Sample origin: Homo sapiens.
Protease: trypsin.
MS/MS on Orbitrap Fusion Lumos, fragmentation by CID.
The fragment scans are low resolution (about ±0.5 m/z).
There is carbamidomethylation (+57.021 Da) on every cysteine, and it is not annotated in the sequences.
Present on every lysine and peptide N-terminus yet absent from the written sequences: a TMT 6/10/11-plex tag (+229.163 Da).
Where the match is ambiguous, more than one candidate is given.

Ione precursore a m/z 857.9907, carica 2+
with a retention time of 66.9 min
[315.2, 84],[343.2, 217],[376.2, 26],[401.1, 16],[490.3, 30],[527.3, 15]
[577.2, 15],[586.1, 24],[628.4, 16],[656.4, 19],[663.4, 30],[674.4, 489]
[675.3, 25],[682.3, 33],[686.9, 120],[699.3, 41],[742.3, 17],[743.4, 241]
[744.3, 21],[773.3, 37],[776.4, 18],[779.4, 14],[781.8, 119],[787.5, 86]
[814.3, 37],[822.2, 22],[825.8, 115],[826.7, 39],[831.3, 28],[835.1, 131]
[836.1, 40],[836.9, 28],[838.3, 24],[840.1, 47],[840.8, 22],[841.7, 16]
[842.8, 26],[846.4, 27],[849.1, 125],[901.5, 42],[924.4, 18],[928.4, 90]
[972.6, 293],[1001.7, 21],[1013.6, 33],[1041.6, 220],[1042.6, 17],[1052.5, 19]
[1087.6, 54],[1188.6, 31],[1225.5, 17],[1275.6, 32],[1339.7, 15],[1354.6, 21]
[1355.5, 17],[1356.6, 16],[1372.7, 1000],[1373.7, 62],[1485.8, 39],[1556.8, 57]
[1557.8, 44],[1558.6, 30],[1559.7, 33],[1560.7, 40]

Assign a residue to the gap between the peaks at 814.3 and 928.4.
The distance between the peaks is 114.1, which fits the residue mass of asparagine (N), 114.0.

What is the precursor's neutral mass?
From (m/z − 1.00728) × 2 we get 1713.967 Da.

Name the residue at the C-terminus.
Lysine, K.

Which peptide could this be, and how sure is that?
IPSTDANLPSGGK - very high

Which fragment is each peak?
376.2 [y1]; 490.3 [y3]; 674.4 [y5]; 787.5 [y6]; 901.5 [y7]; 972.6 [y8]; 1087.6 [y9]; 1188.6 [y10]; 1275.6 [y11]; 1372.7 [y12]; 686.9 [y12^2+]; 343.2 [b1]; 628.4 [b4]; 743.4 [b5]; 814.3 [b6]; 928.4 [b7]; 1041.6 [b8]; 1339.7 [b12]; 1354.6 [y12-H2O]; 315.2 [a1]; 1013.6 [a8]; 849.1 [p-H2O^2+]; 675.3 [y5 iso1]; 744.3 [b5 iso1]; 1042.6 [b8 iso1]; 1355.5 [y12-H2O iso1]; 1373.7 [y12 iso1]

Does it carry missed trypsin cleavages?
Missed sites: 0.